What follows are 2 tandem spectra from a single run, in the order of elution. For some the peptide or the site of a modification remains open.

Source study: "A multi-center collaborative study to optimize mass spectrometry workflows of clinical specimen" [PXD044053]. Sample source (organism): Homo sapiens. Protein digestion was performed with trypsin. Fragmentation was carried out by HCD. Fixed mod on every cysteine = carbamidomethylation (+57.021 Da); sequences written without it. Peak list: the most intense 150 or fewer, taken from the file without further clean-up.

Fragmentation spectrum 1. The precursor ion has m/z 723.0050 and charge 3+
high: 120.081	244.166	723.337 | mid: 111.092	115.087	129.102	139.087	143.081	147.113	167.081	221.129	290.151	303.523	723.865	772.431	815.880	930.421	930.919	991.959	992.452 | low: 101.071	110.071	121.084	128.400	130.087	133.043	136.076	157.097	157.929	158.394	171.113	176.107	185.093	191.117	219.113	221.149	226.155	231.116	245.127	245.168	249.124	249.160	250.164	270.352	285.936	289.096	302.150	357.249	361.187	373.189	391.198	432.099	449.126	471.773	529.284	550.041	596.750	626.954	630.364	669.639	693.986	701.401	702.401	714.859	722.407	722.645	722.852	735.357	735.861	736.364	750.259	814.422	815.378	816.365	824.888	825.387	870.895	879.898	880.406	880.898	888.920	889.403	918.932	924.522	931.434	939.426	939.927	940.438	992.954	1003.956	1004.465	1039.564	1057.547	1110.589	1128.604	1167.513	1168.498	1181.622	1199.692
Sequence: AAFTECCQAADK[Acetyl]AACLLPK [moderate, 70%]
Fragment ions: imm(F) at 120.081, y2 at 244.166, a2 at 115.087, b2 at 143.081, int(FT-CO) at 221.129, b3 at 290.151, y16-H2O^2+ M+1 at 930.919, y1-H2O at 129.102, y14-NH3^2+ at 815.880, y16-H2O^2+ at 930.421, y7 at 772.431, y1 at 147.113, int(FT) at 249.124, imm(C(cam)) at 133.043, y14-H2O^2+ at 815.378, y15-H2O^2+ at 879.898, y3 at 357.249, y2-H2O at 226.155, y6 at 701.401, y15-H2O^2+ M+1 at 880.406, y13-H2O^2+ at 735.357, y15^2+ at 888.920, imm(F) M+1 at 121.084, y6 M+1 at 702.401, y10 at 1128.604, y10-H2O at 1110.589, b4 at 391.198, y5 at 630.364, y9-H2O at 1039.564, int(AF-CO) at 191.117, int(CCQ) at 449.126, y2 M+1 at 245.168, y9^2+ at 529.284, y16^2+ at 939.426, y17-H2O^2+ M+1 at 1004.465, int(AF) at 219.113, y16^2+ M+1 at 939.927, int(CQ) at 289.096, y13-H2O^2+ M+2 at 736.364, y11-H2O at 1181.622, b4-H2O at 373.189, y17-H2O^2+ at 1003.956, y1-NH3 at 130.087, y13-H2O^2+ M+1 at 735.861, imm(Q) at 101.071, y8^2+ at 471.773

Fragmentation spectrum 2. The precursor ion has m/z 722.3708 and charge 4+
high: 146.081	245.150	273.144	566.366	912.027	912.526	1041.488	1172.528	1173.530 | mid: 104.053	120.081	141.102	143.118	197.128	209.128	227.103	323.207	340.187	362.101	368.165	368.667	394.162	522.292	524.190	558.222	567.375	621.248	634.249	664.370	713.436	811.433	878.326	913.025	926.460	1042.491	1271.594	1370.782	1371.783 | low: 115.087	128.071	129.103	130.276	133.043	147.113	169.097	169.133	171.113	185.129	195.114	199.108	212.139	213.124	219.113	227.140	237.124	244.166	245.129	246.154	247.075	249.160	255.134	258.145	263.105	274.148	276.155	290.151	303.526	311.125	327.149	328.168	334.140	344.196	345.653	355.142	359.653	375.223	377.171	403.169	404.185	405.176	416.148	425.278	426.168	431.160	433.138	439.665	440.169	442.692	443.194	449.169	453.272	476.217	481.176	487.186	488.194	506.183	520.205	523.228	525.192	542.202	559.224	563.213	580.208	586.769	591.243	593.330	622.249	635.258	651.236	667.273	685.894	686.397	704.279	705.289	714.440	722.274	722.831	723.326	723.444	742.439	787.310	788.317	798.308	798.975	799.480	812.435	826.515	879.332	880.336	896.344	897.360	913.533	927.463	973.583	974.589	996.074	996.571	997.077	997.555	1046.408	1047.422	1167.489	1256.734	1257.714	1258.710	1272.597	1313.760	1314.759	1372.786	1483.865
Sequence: [Acetyl]-THTCPPCPAPELLGGPSVFLFPPKPK [moderate, 80%]
Fragment ions: y5 at 566.366, y17^2+ at 912.027, y17^2+ M+1 at 912.526, b7-H2O at 878.326, b4-H2O at 524.190, y17^2+ M+2 at 913.025, int(PEL) at 340.187, imm(F) at 120.081, y6 at 713.436, y13 at 1370.782, y13 M+1 at 1371.783, y5 M+1 at 567.375, b5-H2O at 621.248, int(PPK) at 323.207, b7-H2O M+1 at 879.332, b9-H2O at 1046.408, y8 at 973.583, y19^2+ M+1 at 996.571, b7 at 896.344, y2 at 244.166, y19^2+ at 996.074, y1 at 147.113, b4-H2O M+1 at 525.192, b7-H2O^2+ at 439.665, b4 at 542.202, b5-H2O^2+ at 311.125, y15^2+ at 798.975, y17^2+ M+3 at 913.533, int(PELL) at 453.272, y19^2+ M+2 at 997.077, y11 at 1256.734, y6 M+1 at 714.440, y8 M+1 at 974.589, int(CPP) at 355.142, y12 at 1313.760, y13^2+ at 685.894, y1-H2O at 129.103, y13 M+2 at 1372.786, imm(C(cam)) at 133.043, y15^2+ M+1 at 799.480, y14^2+ at 742.439, y14 at 1483.865, y7 at 826.515, b7-H2O M+2 at 880.336, b5-H2O M+1 at 622.249, y13^2+ M+1 at 686.397, y12 M+1 at 1314.759, y2-NH3 at 227.140, b7-H2O^2+ M+1 at 440.169, b6-H2O^2+ at 359.653